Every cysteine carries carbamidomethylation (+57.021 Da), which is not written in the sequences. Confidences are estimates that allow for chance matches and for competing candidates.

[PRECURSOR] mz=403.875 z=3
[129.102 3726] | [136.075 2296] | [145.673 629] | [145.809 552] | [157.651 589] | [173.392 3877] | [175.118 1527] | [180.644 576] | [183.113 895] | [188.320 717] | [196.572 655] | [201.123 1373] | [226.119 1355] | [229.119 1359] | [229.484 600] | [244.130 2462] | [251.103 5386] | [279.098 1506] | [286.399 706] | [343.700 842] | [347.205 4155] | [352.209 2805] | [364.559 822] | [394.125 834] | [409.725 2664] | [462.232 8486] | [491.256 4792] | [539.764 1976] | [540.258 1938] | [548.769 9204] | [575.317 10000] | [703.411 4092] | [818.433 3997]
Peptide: IDYDKIDATR
Chance of being right: 99%
Other possibilities: none
Formula: C52H84N14O19; Calculated mass: 1208.6037 Da; Intensity explained: 82%; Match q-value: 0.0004; Protein match: Large ribosomal subunit protein uL5 (rplE, A0A0D8FXN9); Order taken from the database: A8-T9
Ions assigned:
[129.102 3726] <?> | [136.075 2296] <imm. Y> | [145.673 629] <?> | [145.809 552] <?> | [157.651 589] <?> | [173.392 3877] <?> | [175.118 1527] <y1> | [180.644 576] <?> | [183.113 895] <?> | [188.320 717] <?> | [196.572 655] <?> | [201.123 1373] <a2> | [226.119 1355] <?> | [229.119 1359] <b2> | [229.484 600] <?> | [244.130 2462] <int. DK> | [251.103 5386] <int. DY-CO> | [279.098 1506] <int. DY> | [286.399 706] <?> | [343.700 842] <y6-NH3²⁺> | [347.205 4155] <y3> | [352.209 2805] <y6²⁺> | [364.559 822] <?> | [394.125 834] <int. DYD> | [409.725 2664] <y7²⁺> | [462.232 8486] <y4> | [491.256 4792] <y8²⁺> | [539.764 1976] <y9-H2O²⁺> | [540.258 1938] <y9-NH3²⁺> | [548.769 9204] <y9²⁺> | [575.317 10000] <y5> | [703.411 4092] <y6> | [818.433 3997] <y7>

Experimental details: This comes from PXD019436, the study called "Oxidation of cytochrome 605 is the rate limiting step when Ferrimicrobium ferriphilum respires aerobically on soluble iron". The sample is from Ferrimicrobium acidiphilum DSM 19497. Recorded for this sample: run type: fraction series; strain: DSM 19497; material: cells; fraction: basic reverse phase fraction 05. Digest: trypsin. Run on Orbitrap Fusion, fragmented with HCD.